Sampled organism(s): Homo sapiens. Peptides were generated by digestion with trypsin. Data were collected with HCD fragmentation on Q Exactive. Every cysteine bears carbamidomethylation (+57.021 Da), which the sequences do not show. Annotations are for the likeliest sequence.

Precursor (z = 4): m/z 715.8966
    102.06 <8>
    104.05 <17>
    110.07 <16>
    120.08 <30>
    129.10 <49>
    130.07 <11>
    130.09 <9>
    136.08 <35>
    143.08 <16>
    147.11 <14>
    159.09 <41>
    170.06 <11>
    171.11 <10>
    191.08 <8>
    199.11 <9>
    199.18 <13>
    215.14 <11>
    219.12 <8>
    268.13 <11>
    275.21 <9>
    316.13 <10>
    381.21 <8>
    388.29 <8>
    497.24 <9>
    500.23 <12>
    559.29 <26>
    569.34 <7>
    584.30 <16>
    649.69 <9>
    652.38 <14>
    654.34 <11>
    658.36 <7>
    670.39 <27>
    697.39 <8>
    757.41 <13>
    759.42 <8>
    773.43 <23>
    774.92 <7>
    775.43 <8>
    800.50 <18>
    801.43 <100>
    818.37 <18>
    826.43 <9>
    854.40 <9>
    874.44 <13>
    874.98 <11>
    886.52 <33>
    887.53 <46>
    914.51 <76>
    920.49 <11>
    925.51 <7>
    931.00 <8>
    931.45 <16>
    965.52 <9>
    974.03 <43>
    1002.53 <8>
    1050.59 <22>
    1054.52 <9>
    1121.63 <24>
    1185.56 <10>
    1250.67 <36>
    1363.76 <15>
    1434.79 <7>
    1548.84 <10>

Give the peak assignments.
801.43 -> b7 | 914.51 -> b8 | 129.10 -> y1-H2O | 887.53 -> y9 | 974.03 -> y19++ | 1250.67 -> y12 | 136.08 -> Y immonium | 886.52 -> a8 | 670.39 -> b6 | 1121.63 -> y11 | 773.43 -> a7 | 1050.59 -> y10 | 800.50 -> y8 | 104.05 -> M immonium | 584.30 -> int(PTSINA) | 1363.76 -> y13 | 652.38 -> b6-H2O | 147.11 -> y1 | 874.98 -> y17++ | 215.14 -> int(IT) | 1548.84 -> y15 | 171.11 -> int(GI) | 965.52 -> y19-NH3++ | 649.69 -> y19+++ | 130.09 -> y1-NH3 | 275.21 -> y2 | 199.11 -> int(PT) | 388.29 -> y3 | 102.06 -> E immonium | 775.43 -> y15++ iso1 | 1434.79 -> y14 | 774.92 -> y15++ | 569.34 -> b5 | 925.51 -> y18++

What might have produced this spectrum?
ADRIITMLPTSINAIEAYSGANGILKK, 0.99

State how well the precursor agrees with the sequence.
Against the calculated m/z of 715.8955, the error is +1.6 ppm.

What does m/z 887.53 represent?
Ion y9 is the peak at m/z 887.53: the last 9 residues (SGANGILKK), charge 1+.

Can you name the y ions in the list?
y1, y2, y3, y8, y9, y10, y11, y12, y13, y14, y15, y17, y18 and y19.